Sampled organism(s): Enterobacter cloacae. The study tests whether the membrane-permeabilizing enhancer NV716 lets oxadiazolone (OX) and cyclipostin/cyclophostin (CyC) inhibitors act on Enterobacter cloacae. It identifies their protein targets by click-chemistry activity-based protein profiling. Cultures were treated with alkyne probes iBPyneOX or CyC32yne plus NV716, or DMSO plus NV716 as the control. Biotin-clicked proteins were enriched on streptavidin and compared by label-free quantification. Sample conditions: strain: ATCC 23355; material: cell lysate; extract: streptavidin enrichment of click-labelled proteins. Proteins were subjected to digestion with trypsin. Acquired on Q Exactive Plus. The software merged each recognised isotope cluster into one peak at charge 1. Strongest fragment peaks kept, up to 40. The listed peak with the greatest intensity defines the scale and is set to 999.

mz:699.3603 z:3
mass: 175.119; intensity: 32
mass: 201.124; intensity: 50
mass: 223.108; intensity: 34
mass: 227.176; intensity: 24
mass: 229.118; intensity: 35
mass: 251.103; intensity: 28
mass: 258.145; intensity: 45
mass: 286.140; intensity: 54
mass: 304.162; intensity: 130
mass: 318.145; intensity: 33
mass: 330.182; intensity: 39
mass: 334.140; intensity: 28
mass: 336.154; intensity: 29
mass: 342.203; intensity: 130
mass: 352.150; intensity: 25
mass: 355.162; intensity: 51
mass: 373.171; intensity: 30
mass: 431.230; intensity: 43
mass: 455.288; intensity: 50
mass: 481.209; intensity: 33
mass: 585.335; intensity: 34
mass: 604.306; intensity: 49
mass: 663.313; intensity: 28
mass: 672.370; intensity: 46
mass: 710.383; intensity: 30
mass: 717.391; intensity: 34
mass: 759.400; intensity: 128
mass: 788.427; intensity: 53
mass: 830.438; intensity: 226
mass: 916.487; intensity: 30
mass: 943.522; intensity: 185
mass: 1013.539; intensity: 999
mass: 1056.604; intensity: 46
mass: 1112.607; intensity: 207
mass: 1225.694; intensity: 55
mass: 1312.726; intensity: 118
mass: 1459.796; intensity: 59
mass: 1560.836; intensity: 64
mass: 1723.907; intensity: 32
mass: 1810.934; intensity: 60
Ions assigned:
y1 +R 175.119
y2 +E 304.162
y5 +GKD 604.306
y6 +L 717.391
y7 +A 788.427
y8 +Q 916.487
y9 +P 1013.539
y10 +V 1112.607
y11 +I 1225.694
y12 +S 1312.726
y13 +F 1459.796
y14 +T 1560.836
y15 +Y 1723.907
y16 +S 1810.934
b3 +DGI 286.140
b4 +S 373.171
b4-H2O 355.162
b16-H2O^2+ 830.438
a3 258.145
int IS 201.124
int SY-CO 223.108
int SY 251.103
int TFS-H2O 318.145
int SYT-H2O 334.140
int TFS 336.154
int SYT 352.150
What it could be:
  DGISYTFSIVPQALGKDER - 0.99
Mods: none; Elemental formula: C93H146N24O31; Calculated monoisotopic mass: 2095.0586 Da; Precursor error: +0.2 ppm; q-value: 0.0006; Precursor neutral mass: 2095.059 Da